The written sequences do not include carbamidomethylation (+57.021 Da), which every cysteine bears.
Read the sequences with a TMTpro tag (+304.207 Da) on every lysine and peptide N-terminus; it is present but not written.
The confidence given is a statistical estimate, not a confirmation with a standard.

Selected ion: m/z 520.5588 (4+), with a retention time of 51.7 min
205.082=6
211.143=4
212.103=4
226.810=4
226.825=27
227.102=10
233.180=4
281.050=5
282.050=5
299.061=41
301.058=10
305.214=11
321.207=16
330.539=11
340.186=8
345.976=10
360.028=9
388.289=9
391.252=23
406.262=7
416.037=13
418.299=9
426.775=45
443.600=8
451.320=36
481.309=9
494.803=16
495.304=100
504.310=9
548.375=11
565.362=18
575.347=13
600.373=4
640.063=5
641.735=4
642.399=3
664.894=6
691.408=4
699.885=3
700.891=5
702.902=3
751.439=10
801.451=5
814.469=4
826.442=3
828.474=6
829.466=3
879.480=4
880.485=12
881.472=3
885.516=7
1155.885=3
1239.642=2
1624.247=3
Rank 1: KDHPIEWNK (confident, 99%)
Modifications: only the fixed ones
Formula: C77[13C]21H154N18[15N]6O24
Share of listed intensity explained: 44%
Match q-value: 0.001
From protein: Putative ABC-type amino acid transport periplasmic protein (Bd2877, Q6MJA4)
Taxon: Bdellovibrio bacteriovorus
Ions assigned: int. PI 211.14; whole tag 305.21; b_3^3 330.54; int. PIE 340.19; b_2^2 426.78; b_6^3 443.60; y_1 451.32; b_3^2 495.30; y_2 565.36; b_5^2 600.37; b_6^2 664.89; y_3 751.44; y_4 880.49

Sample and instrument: Organism(s): Bdellovibrio bacteriovorus HD100. Experimental condition: strain: HD100 and K-12 MG1655; material: cell pellet; genotype: wild type; medium: Ca/HEPES buffer. For digestion, trypsin was used. Spectra were acquired on Orbitrap Fusion Lumos.